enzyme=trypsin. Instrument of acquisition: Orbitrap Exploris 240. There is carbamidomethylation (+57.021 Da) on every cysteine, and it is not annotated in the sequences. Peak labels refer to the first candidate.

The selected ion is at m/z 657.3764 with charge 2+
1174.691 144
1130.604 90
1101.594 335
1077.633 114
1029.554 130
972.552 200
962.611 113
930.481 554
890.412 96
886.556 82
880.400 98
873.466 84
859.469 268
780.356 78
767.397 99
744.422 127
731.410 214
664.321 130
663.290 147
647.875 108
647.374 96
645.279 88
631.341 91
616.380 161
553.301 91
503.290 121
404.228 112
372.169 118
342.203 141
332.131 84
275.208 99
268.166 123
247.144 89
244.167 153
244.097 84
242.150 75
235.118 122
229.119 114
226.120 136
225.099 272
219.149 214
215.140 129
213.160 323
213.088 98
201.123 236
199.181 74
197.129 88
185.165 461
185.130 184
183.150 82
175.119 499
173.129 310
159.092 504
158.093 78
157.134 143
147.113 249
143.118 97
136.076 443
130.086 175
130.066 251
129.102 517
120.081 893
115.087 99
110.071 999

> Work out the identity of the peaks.
y1 = 175.119, y3 = 404.228, y4 = 503.290, y5 = 616.380, y6 = 731.410, y7 = 859.469, y8 = 972.552, y9 = 1101.594, b2 = 213.160, b3 = 342.203, y1-NH3 = 158.093, a2 = 185.165

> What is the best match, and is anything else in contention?
IVELQDLVTQR (firm, 99%)
Another precursor seems to contribute: HSFFSGINWQDVYDKK/3 at m/z 657.65, with y1 = 147.113, b2 = 225.099, y2 = 275.208, b3 = 372.169, y4 = 553.301, b6 = 663.290, y6 = 767.397